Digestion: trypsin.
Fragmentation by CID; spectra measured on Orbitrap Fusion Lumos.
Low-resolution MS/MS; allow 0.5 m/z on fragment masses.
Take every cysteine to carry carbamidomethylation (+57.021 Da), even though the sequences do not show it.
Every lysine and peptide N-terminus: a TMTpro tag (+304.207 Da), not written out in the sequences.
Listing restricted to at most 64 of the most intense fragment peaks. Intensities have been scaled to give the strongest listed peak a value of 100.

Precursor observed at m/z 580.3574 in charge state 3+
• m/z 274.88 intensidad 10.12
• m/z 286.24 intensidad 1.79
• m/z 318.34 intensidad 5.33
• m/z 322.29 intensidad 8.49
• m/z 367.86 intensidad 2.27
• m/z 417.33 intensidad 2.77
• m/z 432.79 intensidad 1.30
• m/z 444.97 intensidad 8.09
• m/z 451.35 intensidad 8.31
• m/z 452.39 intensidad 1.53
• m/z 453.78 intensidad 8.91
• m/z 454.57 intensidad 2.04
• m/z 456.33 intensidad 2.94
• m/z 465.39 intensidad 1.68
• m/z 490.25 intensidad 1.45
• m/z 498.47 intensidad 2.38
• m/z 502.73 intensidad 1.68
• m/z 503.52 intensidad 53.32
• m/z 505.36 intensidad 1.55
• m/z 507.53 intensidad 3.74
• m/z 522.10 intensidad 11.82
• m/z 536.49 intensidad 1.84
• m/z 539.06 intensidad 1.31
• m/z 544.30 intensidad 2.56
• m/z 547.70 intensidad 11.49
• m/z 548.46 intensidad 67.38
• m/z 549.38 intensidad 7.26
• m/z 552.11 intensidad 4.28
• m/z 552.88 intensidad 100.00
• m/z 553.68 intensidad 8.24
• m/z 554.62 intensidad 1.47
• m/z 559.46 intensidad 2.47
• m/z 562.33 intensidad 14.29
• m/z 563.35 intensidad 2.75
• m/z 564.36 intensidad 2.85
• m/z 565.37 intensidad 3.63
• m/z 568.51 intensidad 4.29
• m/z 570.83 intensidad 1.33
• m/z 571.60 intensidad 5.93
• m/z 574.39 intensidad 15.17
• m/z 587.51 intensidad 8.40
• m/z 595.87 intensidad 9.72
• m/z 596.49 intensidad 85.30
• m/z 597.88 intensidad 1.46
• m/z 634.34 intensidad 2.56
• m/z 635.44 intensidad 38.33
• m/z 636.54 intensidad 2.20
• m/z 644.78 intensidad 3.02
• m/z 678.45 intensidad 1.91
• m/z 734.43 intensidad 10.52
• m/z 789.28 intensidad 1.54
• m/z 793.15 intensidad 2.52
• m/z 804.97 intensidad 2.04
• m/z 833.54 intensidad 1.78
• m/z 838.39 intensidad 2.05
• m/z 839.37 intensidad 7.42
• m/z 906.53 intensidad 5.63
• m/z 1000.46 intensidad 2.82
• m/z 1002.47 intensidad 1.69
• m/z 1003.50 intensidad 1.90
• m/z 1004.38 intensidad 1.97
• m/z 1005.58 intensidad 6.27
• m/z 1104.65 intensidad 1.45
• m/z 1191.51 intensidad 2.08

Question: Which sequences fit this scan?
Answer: VTNSSIVVSPK (0.99)

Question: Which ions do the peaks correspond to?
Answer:
- 274.88: y2++
- 318.34: y3++
- 367.86: y4++
- 417.33: y5++
- 444.97: b6-H2O++
- 451.35: y1
- 452.39: y1 isotope
- 453.78: b6++
- 503.52: b7++
- 505.36: b2
- 548.46: y2
- 549.38: y2 isotope
- 552.88: b8++
- 574.39: precursor-H2O+++
- 587.51: b9-H2O++
- 596.49: b9++
- 635.44: y3
- 636.54: y3 isotope
- 734.43: y4
- 833.54: y5
- 906.53: b6
- 1005.58: b7
- 1104.65: b8